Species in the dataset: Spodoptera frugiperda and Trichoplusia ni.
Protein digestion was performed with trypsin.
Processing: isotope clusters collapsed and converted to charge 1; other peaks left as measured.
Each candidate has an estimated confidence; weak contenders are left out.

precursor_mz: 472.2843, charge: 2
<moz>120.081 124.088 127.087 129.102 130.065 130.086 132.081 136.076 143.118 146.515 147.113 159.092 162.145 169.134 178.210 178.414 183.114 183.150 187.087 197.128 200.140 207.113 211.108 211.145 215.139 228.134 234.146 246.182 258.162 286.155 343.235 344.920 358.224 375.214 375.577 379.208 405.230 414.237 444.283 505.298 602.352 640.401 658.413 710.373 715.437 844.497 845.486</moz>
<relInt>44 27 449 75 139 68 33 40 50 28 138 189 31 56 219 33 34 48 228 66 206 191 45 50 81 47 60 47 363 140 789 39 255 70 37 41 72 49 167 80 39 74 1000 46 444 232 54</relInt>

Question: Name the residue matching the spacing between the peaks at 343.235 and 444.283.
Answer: The spacing of 101.048 matches threonine (T), whose residue mass is 101.048.

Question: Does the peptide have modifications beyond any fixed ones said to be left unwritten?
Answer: No, there is none to report.

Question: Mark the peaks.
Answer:
- y1+, 147.113
- y2+, 246.182
- y3+, 343.235
- y4+, 444.283
- y6+, 658.413
- y7+, 844.497
- b2+, 286.155
- y1-H2O+, 129.102
- y1-NH3+, 130.086
- y6-H2O+, 640.401
- y7-NH3++, 414.237
- a2+, 258.162
- PV-CO internal, 169.134
- PV internal, 197.128
- TL internal, 215.139
- W immonium, 159.092

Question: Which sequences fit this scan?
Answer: VWTLTPVK
Match confidence: 99%